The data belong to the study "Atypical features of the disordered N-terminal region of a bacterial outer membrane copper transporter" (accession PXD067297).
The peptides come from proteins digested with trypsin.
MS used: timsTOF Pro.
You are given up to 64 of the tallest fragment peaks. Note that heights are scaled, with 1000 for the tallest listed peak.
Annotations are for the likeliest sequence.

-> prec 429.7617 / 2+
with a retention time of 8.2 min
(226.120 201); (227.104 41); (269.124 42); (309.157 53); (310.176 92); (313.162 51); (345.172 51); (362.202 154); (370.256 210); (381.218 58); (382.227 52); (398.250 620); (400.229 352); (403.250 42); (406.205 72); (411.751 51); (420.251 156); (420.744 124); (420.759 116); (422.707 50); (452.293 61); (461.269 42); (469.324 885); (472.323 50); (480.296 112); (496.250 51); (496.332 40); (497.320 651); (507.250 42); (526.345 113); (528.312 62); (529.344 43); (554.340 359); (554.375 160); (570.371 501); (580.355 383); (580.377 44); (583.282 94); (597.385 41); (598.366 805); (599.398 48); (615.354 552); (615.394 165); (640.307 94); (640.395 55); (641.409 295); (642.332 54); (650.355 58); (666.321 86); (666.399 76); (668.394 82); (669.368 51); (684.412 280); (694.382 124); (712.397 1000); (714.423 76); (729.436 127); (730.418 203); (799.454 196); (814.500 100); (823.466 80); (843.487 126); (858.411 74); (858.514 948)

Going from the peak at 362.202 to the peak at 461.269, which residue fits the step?
Between the peaks lies a gap of 99.067, matching valine (V), for which the residue mass is 99.068.

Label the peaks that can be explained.
362.202: y_3 +TNK; 461.269: y_4 +V; 398.250: b_4; 497.320: b_5 +V; 598.366: b_6 +T; 712.397: b_7 +N; 345.172: y_3-NH3; 684.412: y_7-H2O; 381.218: b_4-NH3; 480.296: b_5-NH3; 580.355: b_6-H2O; 370.256: a_4; 469.324: a_5; 570.371: a_6; 420.759: p-H2O 2+; 858.514: p

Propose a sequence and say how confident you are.
* RVAAVTNK - 0.95

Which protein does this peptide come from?
Phosphogluconate dehydratase (edd, A0A0H3CB86), residues 266 to 273.

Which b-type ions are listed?
b4, b5, b6 and b7.

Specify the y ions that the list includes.
y3 and y4.

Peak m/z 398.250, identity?
You are looking at b_4 at m/z 398.250, which corresponds to the first 4 residues (RVAA), charge 1+.